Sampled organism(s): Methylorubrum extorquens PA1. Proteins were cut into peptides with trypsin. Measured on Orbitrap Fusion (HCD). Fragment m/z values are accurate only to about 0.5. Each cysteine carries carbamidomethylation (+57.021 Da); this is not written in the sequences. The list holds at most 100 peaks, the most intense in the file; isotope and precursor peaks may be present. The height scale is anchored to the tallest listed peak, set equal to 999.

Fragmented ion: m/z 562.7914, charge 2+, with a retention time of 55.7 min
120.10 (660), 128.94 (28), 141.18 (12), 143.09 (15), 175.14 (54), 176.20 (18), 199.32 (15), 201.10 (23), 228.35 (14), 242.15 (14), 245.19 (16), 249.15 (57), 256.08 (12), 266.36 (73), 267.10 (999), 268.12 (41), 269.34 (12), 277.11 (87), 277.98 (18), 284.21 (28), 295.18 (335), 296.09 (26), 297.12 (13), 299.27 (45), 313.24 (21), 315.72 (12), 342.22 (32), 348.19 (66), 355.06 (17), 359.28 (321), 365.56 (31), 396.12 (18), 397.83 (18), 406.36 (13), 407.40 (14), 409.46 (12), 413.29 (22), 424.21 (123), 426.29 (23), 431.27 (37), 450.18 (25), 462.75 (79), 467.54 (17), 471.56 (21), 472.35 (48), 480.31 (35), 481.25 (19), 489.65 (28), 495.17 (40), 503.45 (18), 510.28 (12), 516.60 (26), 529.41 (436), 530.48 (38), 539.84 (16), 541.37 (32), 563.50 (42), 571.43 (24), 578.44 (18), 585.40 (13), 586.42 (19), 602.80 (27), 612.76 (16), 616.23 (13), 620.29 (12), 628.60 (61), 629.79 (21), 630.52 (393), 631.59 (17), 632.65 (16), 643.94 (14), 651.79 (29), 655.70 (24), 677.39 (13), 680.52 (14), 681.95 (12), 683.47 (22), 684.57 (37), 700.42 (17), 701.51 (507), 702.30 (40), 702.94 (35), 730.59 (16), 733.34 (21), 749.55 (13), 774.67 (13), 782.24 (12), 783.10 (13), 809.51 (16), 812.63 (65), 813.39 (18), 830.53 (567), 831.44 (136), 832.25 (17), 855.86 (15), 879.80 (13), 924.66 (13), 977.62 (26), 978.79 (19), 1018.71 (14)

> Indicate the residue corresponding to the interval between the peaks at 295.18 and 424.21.
With a residue mass of 129.04, glutamate (E) matches the gap of 129.03.

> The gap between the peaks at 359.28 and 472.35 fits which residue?
The gap comes to 113.07. The residue that fits is leucine or isoleucine (L/I), residue mass 113.08.

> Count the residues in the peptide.
Residues: 10.

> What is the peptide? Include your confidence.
{"FFEATGLPSR": "confident, 99%"}

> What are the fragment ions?
175.14,y1
267.10,a2
277.11,b2-H2O
295.18,b2
359.28,y3
424.21,b3
472.35,y4
495.17,b4
529.41,y5
530.48,y5 13C
630.52,y6
631.59,y6 13C
683.47,y7-H2O
701.51,y7
830.53,y8
831.44,y8 13C
977.62,y9
978.79,y9 13C

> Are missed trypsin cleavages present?
Missed sites: 0.

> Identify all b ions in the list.
b2, b3 and b4.

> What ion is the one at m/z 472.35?
The peak at m/z 472.35 comes from y4, that is, the last 4 residues (LPSR), charge 1+.